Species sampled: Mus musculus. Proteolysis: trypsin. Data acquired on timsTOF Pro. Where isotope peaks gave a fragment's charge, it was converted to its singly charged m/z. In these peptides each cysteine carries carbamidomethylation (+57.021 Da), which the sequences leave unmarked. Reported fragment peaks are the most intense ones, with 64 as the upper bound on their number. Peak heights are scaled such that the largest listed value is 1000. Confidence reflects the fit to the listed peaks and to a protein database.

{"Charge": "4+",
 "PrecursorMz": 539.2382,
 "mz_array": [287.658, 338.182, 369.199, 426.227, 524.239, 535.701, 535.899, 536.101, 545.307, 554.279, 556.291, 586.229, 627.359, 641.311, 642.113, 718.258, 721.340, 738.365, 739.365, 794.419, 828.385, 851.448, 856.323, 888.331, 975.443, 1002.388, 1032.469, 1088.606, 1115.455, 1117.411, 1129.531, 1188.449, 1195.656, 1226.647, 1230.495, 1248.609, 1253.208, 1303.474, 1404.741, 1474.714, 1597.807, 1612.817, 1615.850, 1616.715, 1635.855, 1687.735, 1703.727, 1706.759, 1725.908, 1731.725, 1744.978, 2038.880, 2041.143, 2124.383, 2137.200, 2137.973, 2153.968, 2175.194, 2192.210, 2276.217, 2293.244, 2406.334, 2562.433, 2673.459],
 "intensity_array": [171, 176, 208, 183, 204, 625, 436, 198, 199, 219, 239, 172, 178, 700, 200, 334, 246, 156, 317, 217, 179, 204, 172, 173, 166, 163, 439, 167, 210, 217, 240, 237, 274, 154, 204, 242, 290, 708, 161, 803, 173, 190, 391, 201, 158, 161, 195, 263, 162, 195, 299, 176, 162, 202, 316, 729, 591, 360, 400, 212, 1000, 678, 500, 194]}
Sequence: DAN[+0.9840]FHCAAHYDLPSGQHGR
Match probability: 80%
Labelled peaks: 369.199 = y3; 426.227 = y8^2+; 554.279 = y5; 586.229 = b5; 641.311 = y6; 721.340 = y7-NH3; 738.365 = y7; 851.448 = y8; 888.331 = b8; 1129.531 = y10; 1188.449 = b10; 1303.474 = b11; 1687.735 = y15-H2O; 2038.880 = y18